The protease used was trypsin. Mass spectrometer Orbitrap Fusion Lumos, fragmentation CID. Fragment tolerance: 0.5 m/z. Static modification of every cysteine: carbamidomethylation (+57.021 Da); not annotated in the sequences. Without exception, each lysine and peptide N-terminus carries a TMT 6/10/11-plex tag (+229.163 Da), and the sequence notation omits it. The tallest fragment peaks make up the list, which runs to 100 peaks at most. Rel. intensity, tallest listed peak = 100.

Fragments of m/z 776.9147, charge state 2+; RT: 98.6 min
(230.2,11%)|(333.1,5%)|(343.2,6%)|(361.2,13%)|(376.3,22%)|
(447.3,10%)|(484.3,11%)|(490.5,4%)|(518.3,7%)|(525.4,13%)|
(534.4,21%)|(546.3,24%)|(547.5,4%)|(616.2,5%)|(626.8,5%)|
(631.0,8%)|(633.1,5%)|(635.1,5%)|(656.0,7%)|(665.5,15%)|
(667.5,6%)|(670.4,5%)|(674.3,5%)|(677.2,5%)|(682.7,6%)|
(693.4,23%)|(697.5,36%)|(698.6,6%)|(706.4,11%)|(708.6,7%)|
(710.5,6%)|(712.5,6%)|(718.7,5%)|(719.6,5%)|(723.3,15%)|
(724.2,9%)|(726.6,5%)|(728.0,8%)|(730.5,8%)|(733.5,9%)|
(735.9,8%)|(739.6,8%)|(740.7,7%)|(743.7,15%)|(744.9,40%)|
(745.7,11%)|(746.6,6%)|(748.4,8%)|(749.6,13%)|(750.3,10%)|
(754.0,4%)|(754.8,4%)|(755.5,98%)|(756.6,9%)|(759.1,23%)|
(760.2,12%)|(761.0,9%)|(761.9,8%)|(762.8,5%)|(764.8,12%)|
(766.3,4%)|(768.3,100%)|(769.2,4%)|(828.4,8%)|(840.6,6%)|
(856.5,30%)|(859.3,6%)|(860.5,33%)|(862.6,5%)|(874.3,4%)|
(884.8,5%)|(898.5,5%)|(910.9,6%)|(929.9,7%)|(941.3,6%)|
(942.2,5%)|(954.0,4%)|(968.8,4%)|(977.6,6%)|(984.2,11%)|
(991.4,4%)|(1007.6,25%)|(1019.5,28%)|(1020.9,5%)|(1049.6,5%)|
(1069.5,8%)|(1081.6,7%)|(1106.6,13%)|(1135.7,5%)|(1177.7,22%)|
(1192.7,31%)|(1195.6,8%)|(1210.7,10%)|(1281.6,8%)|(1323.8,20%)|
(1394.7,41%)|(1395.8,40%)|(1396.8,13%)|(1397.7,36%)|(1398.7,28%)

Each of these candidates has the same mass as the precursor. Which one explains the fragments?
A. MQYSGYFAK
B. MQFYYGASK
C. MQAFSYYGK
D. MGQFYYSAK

D fits best. b and y ions matched: 7 for A, 7 for B, 5 for C and 15 for D.

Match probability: 99%
Peak assignments: 376.3 [y1] | 447.3 [y2] | 534.4 [y3] | 697.5 [y4] | 860.5 [y5] | 1007.6 [y6] | 1135.7 [y7] | 1192.7 [y8] | 361.2 [b1] | 546.3 [b3] | 693.4 [b4] | 856.5 [b5] | 1019.5 [b6] | 1106.6 [b7] | 1177.7 [b8] | 518.3 [a3] | 665.5 [a4] | 768.3 [p-18(2+)] | 547.5 [b3 M+1] | 698.6 [y4 M+1]